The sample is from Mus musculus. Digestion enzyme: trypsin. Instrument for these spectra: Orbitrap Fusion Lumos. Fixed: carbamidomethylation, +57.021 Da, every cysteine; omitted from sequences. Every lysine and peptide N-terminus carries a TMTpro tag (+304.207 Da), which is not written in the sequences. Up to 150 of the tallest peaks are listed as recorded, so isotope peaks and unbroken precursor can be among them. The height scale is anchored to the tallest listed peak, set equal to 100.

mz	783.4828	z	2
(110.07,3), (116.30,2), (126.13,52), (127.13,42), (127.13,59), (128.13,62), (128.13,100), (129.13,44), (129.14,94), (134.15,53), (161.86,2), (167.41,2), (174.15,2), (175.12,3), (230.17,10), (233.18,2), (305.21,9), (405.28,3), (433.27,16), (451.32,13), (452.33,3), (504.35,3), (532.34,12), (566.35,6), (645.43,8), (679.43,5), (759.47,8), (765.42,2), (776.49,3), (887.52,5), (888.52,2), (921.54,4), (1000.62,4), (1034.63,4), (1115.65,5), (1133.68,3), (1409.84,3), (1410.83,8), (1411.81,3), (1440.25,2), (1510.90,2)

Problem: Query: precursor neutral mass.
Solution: Take the m/z, subtract 1.00728, multiply what remains by 2, and you get 1564.951 Da.

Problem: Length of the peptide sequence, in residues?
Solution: Its length is 8 residues.

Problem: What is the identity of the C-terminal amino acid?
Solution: Lysine (K)

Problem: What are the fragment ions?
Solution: y1 (451.32), y2 (566.35), y3 (679.43), y5 (921.54), y6 (1034.63), y7 (1133.68), b1 (433.27), b2 (532.34), b3 (645.43), b4 (759.47), b5 (887.52), b6 (1000.62), b7 (1115.65), a1 (405.28), a2 (504.35), intact tag (305.21), reporter ion (126.13), reporter ion (127.13), reporter ion (127.13), reporter ion (128.13), reporter ion (128.13), reporter ion (129.13), reporter ion (129.14), reporter ion (134.15), y1 13C (452.33), b5 13C (888.52)

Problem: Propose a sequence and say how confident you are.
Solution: QVLNQIDK
ID confidence: 99%

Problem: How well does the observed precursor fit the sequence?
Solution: With a calculated m/z of 783.4790, the error comes to +4.9 ppm.